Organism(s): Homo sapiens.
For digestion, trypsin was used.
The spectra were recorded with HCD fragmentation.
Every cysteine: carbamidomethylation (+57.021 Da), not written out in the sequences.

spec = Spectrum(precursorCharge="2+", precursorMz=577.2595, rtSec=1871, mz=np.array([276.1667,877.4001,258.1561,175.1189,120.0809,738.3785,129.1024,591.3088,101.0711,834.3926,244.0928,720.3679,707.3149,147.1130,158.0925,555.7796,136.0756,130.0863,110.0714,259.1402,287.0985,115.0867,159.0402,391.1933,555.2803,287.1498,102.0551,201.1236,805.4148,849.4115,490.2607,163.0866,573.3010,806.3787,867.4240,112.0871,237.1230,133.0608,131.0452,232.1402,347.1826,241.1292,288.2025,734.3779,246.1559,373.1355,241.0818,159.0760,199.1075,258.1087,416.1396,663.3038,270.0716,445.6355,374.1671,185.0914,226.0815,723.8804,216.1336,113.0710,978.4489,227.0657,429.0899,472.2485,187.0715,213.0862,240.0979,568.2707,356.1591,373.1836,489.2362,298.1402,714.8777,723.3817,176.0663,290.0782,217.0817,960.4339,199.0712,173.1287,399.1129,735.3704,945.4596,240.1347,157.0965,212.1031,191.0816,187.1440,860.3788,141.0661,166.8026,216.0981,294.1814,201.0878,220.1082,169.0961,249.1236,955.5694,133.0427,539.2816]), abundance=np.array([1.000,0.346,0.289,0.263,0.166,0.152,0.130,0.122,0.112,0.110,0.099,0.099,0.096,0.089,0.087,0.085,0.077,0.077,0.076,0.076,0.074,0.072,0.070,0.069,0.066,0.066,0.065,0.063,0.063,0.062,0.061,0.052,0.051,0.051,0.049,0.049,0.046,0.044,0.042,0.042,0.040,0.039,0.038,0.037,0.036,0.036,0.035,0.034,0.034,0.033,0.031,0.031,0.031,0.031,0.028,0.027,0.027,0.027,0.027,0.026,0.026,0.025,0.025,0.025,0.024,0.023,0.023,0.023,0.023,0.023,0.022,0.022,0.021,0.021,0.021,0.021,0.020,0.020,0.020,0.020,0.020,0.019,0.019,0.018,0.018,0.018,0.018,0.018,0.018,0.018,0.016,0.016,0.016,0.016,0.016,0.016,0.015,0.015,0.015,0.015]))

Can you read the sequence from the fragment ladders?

For precursor m/z 577.2595 and charge 2+: neutral mass 1152.504 Da.

y series, C-terminal end first, starting from the mass of water plus a proton (19.018):
y1 175.1189: +156.1011 = R
y2 276.1667: +101.0478 = T
y3 391.1933: +115.0266 = D
y4 490.2607: +99.0674 = V
y5 591.3088: +101.0481 = T
y6 738.3785: +147.0697 = F
y7 867.4240: +129.0455 = E
End of the y ladder to MH+: 286.09 = a gap, not read here

Here is the b series, read from the N-terminus and starting from a proton (1.007):
b1 159.0402: +158.0329 = D with the terminal +43.01
b2 287.0985: +128.0583 = Q
b3 416.1396: +129.0411 = E

The spectrum is assigned to (+43.01)-DQEFTVDTR, calculated mass 1152.505 Da.

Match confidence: 99%
Peak labels: immonium Q at 101.0711; immonium E at 102.0551; immonium R-NH3 at 112.0871; immonium F at 120.0809; a(1) at 131.0452; y(1)-NH3 at 158.0925; b(1) at 159.0402; internal TV-CO at 173.1287; y(1) at 175.1189; internal DT-H2O at 199.0712; internal TV at 201.1236; internal DT at 217.0817; y(4)-NH3++ at 237.1230; internal QE-H2O at 240.0979; internal FT at 249.1236; internal QE at 258.1087; y(2)-H2O at 258.1561; y(2)-NH3 at 259.1402; b(2)-NH3 at 270.0716; y(2) at 276.1667; b(2) at 287.0985; y(5)-H2O++ at 287.1498; y(3)-H2O at 373.1836; y(3)-NH3 at 374.1671; y(3) at 391.1933; b(3)-NH3 at 399.1129; b(3) at 416.1396; y(4)-H2O at 472.2485; y(8)-H2O++ at 489.2362; y(4) at 490.2607; y(5)-H2O at 573.3010; y(5) at 591.3088; y(6)-H2O at 720.3679; y(6) at 738.3785; y(7)-H2O at 849.4115; y(7) at 867.4240; y(8)-NH3 at 978.4489